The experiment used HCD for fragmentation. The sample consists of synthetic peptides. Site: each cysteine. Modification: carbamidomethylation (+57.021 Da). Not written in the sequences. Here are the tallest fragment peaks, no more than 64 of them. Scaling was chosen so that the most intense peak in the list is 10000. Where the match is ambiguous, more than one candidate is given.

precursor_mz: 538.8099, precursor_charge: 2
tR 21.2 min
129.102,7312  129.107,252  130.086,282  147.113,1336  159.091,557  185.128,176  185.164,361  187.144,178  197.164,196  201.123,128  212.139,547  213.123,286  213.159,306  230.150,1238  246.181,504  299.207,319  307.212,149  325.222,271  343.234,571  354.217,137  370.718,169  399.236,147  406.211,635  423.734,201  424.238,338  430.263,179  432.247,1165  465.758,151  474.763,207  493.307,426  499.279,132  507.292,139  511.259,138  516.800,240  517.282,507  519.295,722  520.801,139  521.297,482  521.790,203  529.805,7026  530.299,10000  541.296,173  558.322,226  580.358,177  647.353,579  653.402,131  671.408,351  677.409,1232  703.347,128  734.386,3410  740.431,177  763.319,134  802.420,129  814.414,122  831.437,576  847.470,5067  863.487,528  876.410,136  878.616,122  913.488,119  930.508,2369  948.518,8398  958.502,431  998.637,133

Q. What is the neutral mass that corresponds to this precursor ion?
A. In daltons, 1075.605, from (m/z − 1.00728) × 2.

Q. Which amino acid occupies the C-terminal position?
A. The residue is lysine (K).

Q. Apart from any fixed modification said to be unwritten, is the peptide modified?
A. No, none.

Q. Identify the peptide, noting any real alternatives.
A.
#1 KTISQLCVK	secure

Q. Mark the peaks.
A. 147.113 = y1, 246.181 = y2, 406.211 = y3, 519.295 = y4, 647.353 = y5, 734.386 = y6, 847.470 = y7, 424.238 = y7^2+, 948.518 = y8, 474.763 = y8^2+, 230.150 = b2, 343.234 = b3, 430.263 = b4, 558.322 = b5, 671.408 = b6, 831.437 = b7, 930.508 = b8, 465.758 = b8^2+, 129.102 = y1-H2O, 130.086 = y1-NH3, 212.139 = b2-H2O, 213.123 = b2-NH3, 325.222 = b3-H2O, 541.296 = b5-NH3, 653.402 = b6-H2O, 814.414 = b7-NH3, 913.488 = b8-NH3, 529.805 = parent-H2O^2+, 530.299 = parent-NH3^2+, 201.123 = internal IS

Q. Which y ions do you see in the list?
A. y1, y2, y3, y4, y5, y6, y7 and y8.